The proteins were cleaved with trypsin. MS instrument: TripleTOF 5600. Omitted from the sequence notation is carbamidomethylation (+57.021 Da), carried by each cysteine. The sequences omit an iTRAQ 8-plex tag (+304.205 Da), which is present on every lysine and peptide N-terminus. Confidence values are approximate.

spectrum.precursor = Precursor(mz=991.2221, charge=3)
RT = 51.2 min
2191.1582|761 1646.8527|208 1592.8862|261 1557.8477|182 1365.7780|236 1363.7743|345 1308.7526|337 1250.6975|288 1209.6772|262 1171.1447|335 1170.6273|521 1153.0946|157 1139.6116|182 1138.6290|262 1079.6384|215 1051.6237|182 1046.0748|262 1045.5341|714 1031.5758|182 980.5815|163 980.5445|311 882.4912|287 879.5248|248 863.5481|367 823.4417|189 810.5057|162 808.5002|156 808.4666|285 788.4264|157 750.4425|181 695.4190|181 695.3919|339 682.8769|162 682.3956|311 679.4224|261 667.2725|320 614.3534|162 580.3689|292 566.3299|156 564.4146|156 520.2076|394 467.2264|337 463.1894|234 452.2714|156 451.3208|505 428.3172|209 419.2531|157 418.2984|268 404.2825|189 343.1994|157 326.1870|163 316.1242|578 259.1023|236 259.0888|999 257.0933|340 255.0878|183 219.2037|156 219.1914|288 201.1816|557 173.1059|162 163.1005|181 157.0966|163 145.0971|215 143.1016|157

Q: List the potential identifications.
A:
1. FNLALESGNIQTAVASATAIDEK	0.99

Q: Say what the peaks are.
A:
int. IQT 343.1994
y1 451.3208
b2 566.3299
y2 580.3689
b3 679.4224
y3 695.3919
b4 750.4425
y4 808.4666
b5 863.5481
y5 879.5248
y6 980.5445
y18-H2O 2+ 1046.0748
y7 1051.6237
y8 1138.6290
y9 1209.6772
b9 1250.6975
y10 1308.7526
b10 1363.7743
b12 1592.8862
b13-NH3 1646.8527

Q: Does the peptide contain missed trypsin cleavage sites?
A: Zero missed sites.

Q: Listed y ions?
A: y1, y2, y3, y4, y5, y6, y7, y8, y9 and y10.

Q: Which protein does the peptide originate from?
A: Coatomer subunit alpha (Ahy_A09g042704, A0A445BGN3), residues 650 to 672; it is shared, with other genes numbering 2.

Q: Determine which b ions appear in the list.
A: b2, b3, b4, b5, b9, b10 and b12.